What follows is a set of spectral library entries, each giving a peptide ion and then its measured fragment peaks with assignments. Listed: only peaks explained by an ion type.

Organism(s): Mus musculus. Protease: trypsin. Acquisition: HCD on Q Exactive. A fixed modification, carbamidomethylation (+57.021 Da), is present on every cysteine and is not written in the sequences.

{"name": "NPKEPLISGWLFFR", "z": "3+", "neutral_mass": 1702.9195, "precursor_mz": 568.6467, "msms": {"120.0806": [414, "immonium F"], "158.0919": [97, "y_1-NH3+"], "159.0911": [855, "immonium W"], "175.1183": [528, "y_1+"], "183.1117": [69, "int(IS-H2O)"], "183.1492": [64, "int(PL-CO)"], "184.1074": [89, "a_2+"], "201.1227": [142, "int(IS)"], "211.1434": [71, "int(PL)"], "212.1025": [156, "b_2+"], "216.1128": [61, "int(GW-CO)"], "226.1539": [117, "int(PK)"], "244.1071": [126, "int(GW)"], "258.1435": [65, "int(KE)"], "283.6494": [100, "b_5++"], "295.1432": [65, "int(FF)"], "305.1596": [144, "y_2-NH3+"], "322.1860": [259, "y_2+"], "324.2274": [78, "int(PLI)"], "331.1392": [180, "int(SGW)"], "340.1978": [80, "b_3+"], "355.1959": [75, "int(PKE)"], "444.2239": [94, "int(ISGW)"], "468.2814": [95, "int(KEPL)"], "469.2548": [428, "y_3+"], "566.2943": [121, "b_5+"], "582.3390": [633, "y_4+"], "661.3656": [151, "b_6-H2O+"], "679.3740": [465, "b_6+"], "768.4146": [172, "y_5+"], "792.4590": [162, "b_7+"], "825.4414": [465, "y_6+"], "912.4714": [1000, "y_7+"], "936.5127": [82, "b_9+"], "1025.5583": [118, "y_8+"]}}
Posterior probability: 0.99

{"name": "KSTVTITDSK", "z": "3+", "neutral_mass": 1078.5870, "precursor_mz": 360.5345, "msms": {"84.0809": [814, "immonium K-NH3"], "86.0965": [1000, "immonium L/I"], "88.0395": [34, "immonium D"], "101.1073": [45, "a_1+"], "129.1017": [463, "y_1-H2O+"], "130.0858": [188, "y_1-NH3+"], "147.1121": [683, "y_1+"], "187.1432": [183, "int(TI-CO)"], "189.0864": [48, "int(ST)"], "197.1280": [32, "int(TI-H2O)"], "198.1231": [104, "b_2-H2O+"], "199.1071": [47, "b_2-NH3+"], "215.1385": [68, "int(TI)"], "216.1334": [214, "b_2+"], "217.0811": [74, "int(TD)"], "217.1179": [33, "y_2-NH3+"], "234.1439": [666, "y_2+"], "299.1707": [74, "b_3-H2O+"], "304.1138": [34, "int(TDS)"], "317.1813": [105, "b_3+"], "331.1600": [34, "y_3-H2O+"], "349.1703": [166, "y_3+"], "388.2544": [35, "a_4+"], "398.2387": [61, "b_4-H2O+"], "416.2486": [128, "b_4+"], "432.2080": [59, "y_4-H2O+"], "450.2178": [421, "y_4+"], "499.2861": [146, "b_5-H2O+"], "517.3012": [69, "b_5+"], "563.3025": [130, "y_5+"], "664.3497": [62, "y_6+"]}}
Posterior probability: 0.99

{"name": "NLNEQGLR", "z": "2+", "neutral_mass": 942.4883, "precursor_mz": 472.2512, "msms": {"84.0446": [32, "immonium E-H2O"], "86.0966": [612, "immonium L/I"], "87.0555": [168, "a_1+"], "101.0709": [32, "immonium Q"], "102.0549": [30, "immonium E"], "112.0868": [17, "immonium R-NH3"], "158.0918": [53, "y_1-NH3+"], "175.1183": [200, "y_1+"], "186.0864": [22, "int(QG)"], "200.1386": [1000, "a_2+"], "210.1227": [22, "b_2-H2O+"], "211.1069": [100, "b_2-NH3+"], "226.0815": [16, "int(NE-H2O)"], "228.1334": [175, "b_2+"], "244.0917": [34, "int(NE)"], "271.1751": [16, "y_2-NH3+"], "288.2021": [33, "y_2+"], "325.1497": [28, "b_3-NH3+"], "328.1970": [25, "y_3-NH3+"], "342.1773": [24, "b_3+"], "345.2235": [172, "y_3+"], "372.1505": [15, "int(NEQ)"], "429.1687": [18, "int(NEQG)"], "455.2704": [18, "y_4-H2O+"], "456.2552": [60, "y_4-NH3+"], "584.3136": [52, "y_5-H2O+"], "602.3242": [238, "y_5+"], "698.3578": [22, "y_6-H2O+"], "699.3400": [122, "y_6-NH3+"], "716.3665": [741, "y_6+"], "829.4501": [30, "y_7+"]}}
Posterior probability: 0.99

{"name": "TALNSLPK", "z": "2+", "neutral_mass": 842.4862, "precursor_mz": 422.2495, "msms": {"60.0449": [74, "immonium S"], "70.0654": [368, "immonium P"], "74.0603": [266, "a_1+"], "84.0808": [343, "immonium K-NH3"], "86.0965": [1000, "immonium L/I"], "87.0553": [29, "immonium N"], "101.1073": [37, "immonium K"], "129.1016": [260, "y_1-H2O+"], "130.0857": [72, "y_1-NH3+"], "145.0963": [586, "a_2+"], "147.1121": [137, "y_1+"], "157.1328": [86, "int(AL-CO)"], "173.0912": [290, "b_2+"], "173.1278": [49, "int(SL-CO)"], "183.1119": [306, "int(SL-H2O)"], "185.1273": [34, "int(AL)"], "201.1231": [42, "int(SL)"], "226.1538": [86, "y_2-H2O+"], "228.1331": [49, "int(LN)"], "244.1644": [399, "y_2+"], "297.1547": [67, "int(LNS-H2O)"], "315.1644": [84, "int(LNS)"], "444.2807": [31, "y_4+"], "558.3219": [90, "y_5+"], "671.4064": [126, "y_6+"]}}
Posterior probability: 0.99

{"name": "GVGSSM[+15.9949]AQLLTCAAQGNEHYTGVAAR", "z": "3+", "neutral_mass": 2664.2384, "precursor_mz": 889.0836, "msms": {"235.0737": [98, "int(SM[+15.9949])"], "246.1554": [83, "y_2+"], "303.1108": [107, "int(CAA)"], "306.1111": [80, "int(SM[+15.9949]A)"], "313.1862": [137, "int(AQL)"], "317.1930": [287, "y_3+"], "333.1222": [107, "int(TCA)"], "347.1374": [103, "int(M[+15.9949]AQ)"], "404.1581": [103, "int(TCAA)"], "471.2181": [113, "b_6-CH4SO+"], "473.2825": [287, "y_5+"], "542.2543": [81, "b_7-CH4SO+"], "574.3302": [482, "y_6+"], "587.7839": [200, "y_11++"], "642.8047": [85, "y_12-H2O++"], "643.2977": [203, "y_12-NH3++"], "670.3106": [91, "b_8-CH4SO+"], "687.3304": [339, "y_13++"], "722.8471": [246, "y_14++"], "737.3929": [581, "y_7+"], "794.3526": [126, "y_15-NH3++"], "802.8634": [498, "y_15++"], "844.3859": [89, "y_16-H2O++"], "844.8773": [161, "y_16-NH3++"], "847.3926": [114, "b_9+"], "853.3885": [1000, "y_16++"], "874.4517": [411, "y_8+"], "901.4180": [183, "y_17-NH3++"], "909.9297": [838, "y_17++"], "957.4685": [116, "y_18-H2O++"], "966.4717": [583, "y_18++"], "1003.4949": [169, "y_9+"], "1021.4926": [138, "y_19-H2O++"], "1021.9919": [352, "y_19-NH3++"], "1030.4939": [138, "y_19++"], "1031.0043": [262, "y_19++ 13C"], "1057.5061": [118, "y_20-NH3++"], "1066.0194": [346, "y_20++"], "1107.5321": [78, "y_21-CH4SO++"], "1117.5345": [216, "y_10+"], "1139.5366": [118, "y_21++"], "1174.5570": [827, "y_11+"], "1285.5941": [181, "y_12-NH3+"], "1302.6190": [425, "y_12+"], "1373.6526": [428, "y_13+"], "1444.6891": [244, "y_14+"], "1587.6937": [79, "y_15-NH3+"], "1604.7201": [246, "y_15+"], "1705.7753": [323, "y_16+"], "1818.8569": [107, "y_17+"]}}
Posterior probability: 0.99